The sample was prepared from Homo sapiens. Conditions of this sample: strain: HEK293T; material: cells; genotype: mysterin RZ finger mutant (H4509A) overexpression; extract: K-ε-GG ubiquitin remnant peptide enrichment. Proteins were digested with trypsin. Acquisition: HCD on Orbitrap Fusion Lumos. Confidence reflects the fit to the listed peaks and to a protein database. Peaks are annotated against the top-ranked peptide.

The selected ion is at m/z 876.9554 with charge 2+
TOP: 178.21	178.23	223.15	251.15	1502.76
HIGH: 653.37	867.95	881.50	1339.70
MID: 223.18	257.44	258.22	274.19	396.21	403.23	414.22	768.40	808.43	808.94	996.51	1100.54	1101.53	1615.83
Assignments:
y2: 274.19
y3: 403.23
y5: 653.37
y6: 768.40
y7: 881.50
y8: 996.51
y10: 1339.70
y11: 1502.76
y12: 1615.83
y12++: 808.43
b2: 251.15
b3: 414.22
b8: 1100.54
b3-H2O: 396.21
a2: 223.15
parent-H2O++: 867.95
Interpretation: HLYTK[GG]DIDIHEVR
Assignment confidence: secure
Runners-up: nothing close
Modifications: a diglycine remnant of ubiquitin on K5
Chemical formula: C77H121N23O24
Theoretical neutral mass: 1751.8955 Da
Precursor mass error: +0.4 ppm
Share of listed intensity explained: 70%
Bond coverage: 9 of 12
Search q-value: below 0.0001
Residues the ladder does not order: T4-K5, I9-H10, V12-R13